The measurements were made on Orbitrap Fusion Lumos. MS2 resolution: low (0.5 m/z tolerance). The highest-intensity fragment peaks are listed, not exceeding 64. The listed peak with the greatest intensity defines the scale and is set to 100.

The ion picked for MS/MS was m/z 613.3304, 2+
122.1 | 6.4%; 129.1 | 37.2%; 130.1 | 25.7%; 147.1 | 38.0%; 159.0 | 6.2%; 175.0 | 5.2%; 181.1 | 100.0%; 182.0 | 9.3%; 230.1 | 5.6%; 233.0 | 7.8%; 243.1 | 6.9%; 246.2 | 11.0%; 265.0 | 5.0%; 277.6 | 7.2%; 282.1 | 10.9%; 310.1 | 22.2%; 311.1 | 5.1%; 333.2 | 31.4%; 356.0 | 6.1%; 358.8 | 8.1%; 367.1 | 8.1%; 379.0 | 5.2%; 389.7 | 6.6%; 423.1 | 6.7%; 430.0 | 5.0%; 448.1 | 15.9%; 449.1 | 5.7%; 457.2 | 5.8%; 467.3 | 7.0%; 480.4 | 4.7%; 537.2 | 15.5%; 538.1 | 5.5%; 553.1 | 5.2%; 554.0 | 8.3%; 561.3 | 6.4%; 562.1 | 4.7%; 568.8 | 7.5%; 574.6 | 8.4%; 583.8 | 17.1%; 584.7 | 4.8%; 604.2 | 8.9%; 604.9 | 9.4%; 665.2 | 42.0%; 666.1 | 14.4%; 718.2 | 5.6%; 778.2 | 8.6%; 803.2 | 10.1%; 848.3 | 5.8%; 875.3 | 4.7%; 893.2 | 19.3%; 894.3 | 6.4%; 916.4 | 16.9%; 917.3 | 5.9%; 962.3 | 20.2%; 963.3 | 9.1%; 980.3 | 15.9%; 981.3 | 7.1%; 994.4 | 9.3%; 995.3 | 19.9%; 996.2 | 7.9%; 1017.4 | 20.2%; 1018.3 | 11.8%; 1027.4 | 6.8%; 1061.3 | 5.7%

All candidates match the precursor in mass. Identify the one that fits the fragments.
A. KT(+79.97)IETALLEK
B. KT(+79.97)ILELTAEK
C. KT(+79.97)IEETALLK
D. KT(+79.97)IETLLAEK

Answer: B
Counting the matched b and y ions gives 6 for A, 11 for B, 5 for C and 5 for D.

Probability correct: 0.95
Fragment annotation: y1-H2O 129.1 | y1 147.1 | a2 282.1 | b2 310.1 | b5++ 333.2 | b3 423.1 | y4 448.1 | y4 M+1 449.1 | y5 561.3 | parent-H2O++ 604.2 | b5 665.2 | b5 M+1 666.1 | b6 778.2 | y7 803.2 | y8 916.4 | y8 M+1 917.3 | b9-H2O 1061.3